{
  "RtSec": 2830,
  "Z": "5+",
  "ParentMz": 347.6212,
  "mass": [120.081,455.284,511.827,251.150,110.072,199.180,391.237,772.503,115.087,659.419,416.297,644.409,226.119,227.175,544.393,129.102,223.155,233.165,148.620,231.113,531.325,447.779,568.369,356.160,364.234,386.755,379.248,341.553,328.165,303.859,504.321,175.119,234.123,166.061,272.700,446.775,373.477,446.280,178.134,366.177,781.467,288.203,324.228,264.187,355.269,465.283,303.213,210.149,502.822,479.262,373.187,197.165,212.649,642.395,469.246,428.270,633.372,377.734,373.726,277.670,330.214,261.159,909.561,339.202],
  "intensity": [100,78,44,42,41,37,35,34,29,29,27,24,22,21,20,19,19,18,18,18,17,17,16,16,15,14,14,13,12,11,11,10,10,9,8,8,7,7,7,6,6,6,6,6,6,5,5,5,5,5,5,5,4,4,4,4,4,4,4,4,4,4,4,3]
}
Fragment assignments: y2 (303.213); y3 (416.297); y4 (544.393); y4^2+ (272.700); y5 (659.419); y5^2+ (330.214); y6 (772.503); y6^2+ (386.755); y7 (909.561); y7^2+ (455.284); y7^3+ (303.859); y8^2+ (511.827); y8^3+ (341.553); y9^2+ (568.369); y9^3+ (379.248); y10^3+ (428.270); b2 (227.175); b3 (324.228); y1-H2O (129.102); y4-NH3^2+ (264.187); y5-NH3 (642.395); y7-H2O^2+ (446.280); y7-NH3^2+ (446.775); y8-H2O^2+ (502.822); a2 (199.180); internal LH-CO (223.155); internal PQ (226.119); internal FL-CO (233.165); internal LH (251.150); internal FL (261.159); internal LPQ (339.202); internal LLH (364.234); internal HLD (366.177); internal PQF (373.187); internal LHLD (479.262); imm. H (110.072); imm. F (120.081)
Shortlist:
#1 LLPQFLLHLDKIRK (prob. 99%)
Modifications: none
Monoisotopic mass: 1733.0716 Da
Precursor mass error: -1.1 ppm
Cleavages seen: 11 of 13
Protein: Carnosine N-methyltransferase (CARNMT1, Q8N4J0)
Location: 101-114
Measured neutral mass: 1733.070 Da
Residues whose order the peaks leave open: R13-K14

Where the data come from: The origin of the sample is Homo sapiens. Proteolytic enzyme: trypsin. MS/MS fragmentation: HCD.